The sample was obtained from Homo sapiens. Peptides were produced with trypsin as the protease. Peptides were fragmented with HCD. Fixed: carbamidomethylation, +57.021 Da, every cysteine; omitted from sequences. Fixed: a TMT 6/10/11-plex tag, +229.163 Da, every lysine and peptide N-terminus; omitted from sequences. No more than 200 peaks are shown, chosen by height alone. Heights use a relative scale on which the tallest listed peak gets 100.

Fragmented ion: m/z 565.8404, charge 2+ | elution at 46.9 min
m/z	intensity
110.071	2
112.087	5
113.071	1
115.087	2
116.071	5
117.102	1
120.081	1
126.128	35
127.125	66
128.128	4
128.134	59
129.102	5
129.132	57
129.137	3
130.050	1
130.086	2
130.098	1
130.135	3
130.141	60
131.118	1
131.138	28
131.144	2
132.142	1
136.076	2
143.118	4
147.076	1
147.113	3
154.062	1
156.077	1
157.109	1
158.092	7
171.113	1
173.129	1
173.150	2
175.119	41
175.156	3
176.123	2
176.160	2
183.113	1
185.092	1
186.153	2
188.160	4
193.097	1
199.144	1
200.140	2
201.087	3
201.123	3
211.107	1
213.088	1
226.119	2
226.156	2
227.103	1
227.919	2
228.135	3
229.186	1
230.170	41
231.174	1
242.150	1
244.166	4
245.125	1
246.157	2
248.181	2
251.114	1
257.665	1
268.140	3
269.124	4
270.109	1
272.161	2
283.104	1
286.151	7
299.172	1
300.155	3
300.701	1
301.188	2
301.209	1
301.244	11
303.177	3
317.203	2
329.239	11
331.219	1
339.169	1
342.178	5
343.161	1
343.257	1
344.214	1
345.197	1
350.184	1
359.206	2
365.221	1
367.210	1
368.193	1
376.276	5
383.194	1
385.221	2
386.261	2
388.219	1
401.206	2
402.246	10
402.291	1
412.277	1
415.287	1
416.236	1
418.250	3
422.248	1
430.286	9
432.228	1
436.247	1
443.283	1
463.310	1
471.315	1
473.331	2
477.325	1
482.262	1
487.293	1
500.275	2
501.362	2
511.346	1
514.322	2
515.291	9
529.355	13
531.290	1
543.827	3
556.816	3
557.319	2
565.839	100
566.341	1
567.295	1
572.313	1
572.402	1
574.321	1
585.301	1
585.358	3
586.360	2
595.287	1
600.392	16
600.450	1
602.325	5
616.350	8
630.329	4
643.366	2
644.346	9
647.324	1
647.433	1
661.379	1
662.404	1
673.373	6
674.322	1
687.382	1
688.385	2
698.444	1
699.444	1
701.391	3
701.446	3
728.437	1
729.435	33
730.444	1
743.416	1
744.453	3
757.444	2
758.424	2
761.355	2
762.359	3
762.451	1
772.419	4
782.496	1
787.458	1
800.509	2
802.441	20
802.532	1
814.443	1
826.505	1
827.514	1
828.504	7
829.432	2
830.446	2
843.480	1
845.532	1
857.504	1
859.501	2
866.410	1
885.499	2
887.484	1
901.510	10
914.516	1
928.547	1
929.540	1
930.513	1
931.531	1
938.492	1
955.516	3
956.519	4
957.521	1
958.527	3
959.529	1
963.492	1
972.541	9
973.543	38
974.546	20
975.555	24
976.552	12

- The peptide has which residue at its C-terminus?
  Residue: arginine (R).

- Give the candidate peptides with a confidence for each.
  VTVAEVQR
Estimated confidence: very strong, 99%
Alternatives: none in contention

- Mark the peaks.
  m/z 112.087: immonium R-NH3
m/z 126.128: tag reporter
m/z 127.125: tag reporter
m/z 128.128: tag reporter
m/z 128.134: tag reporter
m/z 129.132: tag reporter
m/z 129.137: tag reporter
m/z 130.135: tag reporter
m/z 130.141: tag reporter
m/z 131.138: tag reporter
m/z 131.144: tag reporter
m/z 132.142: tag reporter isotope
m/z 157.109: y1-H2O
m/z 158.092: y1-NH3
m/z 175.119: y1
m/z 176.123: y1 isotope
m/z 230.170: tag ion
m/z 231.174: tag ion isotope
m/z 272.161: int(TVA)
m/z 286.151: y2-NH3
m/z 300.155: int(VAE)
m/z 301.244: a1
m/z 303.177: y2
m/z 329.239: b1
m/z 385.221: y3-NH3
m/z 401.206: int(TVAE)
m/z 402.246: y3
m/z 402.291: a2
m/z 412.277: b2-H2O
m/z 430.286: b2
m/z 501.362: a3
m/z 511.346: b3-H2O
m/z 529.355: b3
m/z 531.290: y4
m/z 565.839: parent++
m/z 566.341: parent++ isotope
m/z 585.301: y5-NH3
m/z 600.392: b4
m/z 602.325: y5
m/z 701.391: y6
m/z 729.435: b5
m/z 730.444: b5 isotope
m/z 800.509: a6
m/z 802.441: y7
m/z 828.504: b6

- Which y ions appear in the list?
  y1, y2, y3, y4, y5, y6 and y7.

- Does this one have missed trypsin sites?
  None were missed.